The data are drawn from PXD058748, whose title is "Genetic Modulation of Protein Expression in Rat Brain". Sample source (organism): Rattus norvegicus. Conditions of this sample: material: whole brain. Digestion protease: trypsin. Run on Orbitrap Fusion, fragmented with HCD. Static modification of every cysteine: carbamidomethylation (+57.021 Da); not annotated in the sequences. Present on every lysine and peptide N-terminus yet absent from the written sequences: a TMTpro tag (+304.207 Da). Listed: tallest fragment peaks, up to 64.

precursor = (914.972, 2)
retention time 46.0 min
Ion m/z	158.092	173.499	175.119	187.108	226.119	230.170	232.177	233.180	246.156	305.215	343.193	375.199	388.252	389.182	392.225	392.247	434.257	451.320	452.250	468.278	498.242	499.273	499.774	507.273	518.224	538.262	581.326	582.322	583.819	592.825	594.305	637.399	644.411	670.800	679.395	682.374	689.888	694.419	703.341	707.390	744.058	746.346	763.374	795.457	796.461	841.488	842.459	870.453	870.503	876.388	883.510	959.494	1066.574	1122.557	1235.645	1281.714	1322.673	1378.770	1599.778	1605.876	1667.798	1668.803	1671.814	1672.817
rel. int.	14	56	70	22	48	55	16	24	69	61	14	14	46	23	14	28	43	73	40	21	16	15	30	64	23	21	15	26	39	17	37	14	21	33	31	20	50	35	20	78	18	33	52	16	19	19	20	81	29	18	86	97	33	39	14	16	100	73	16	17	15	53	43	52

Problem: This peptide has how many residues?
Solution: Number of residues: 13.

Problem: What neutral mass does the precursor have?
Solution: Mass (neutral) 1827.929 Da, computed as (m/z − 1.00728) × 2.

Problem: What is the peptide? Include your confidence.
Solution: SDSLYPVPQYEAR (0.99)

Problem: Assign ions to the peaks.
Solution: 158.092 y1-NH3+; 175.119 y1+; 246.156 y2+; 305.215 intact tag; 375.199 y3+; 389.182 int(PQY); 392.247 b1+; 507.273 b2+; 518.224 int(PQYE); 538.262 y4+; 594.305 b3+; 679.395 a4+; 707.390 b4+; 746.346 y6-NH3+; 763.374 y6+; 842.459 a5+; 870.453 b5+; 959.494 y8+; 1066.574 b7+; 1122.557 y9+; 1235.645 y10+; 1322.673 y11+

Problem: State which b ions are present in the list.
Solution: b1, b2, b3, b4, b5 and b7.

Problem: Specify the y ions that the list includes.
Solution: y1, y2, y3, y4, y6, y8, y9, y10 and y11.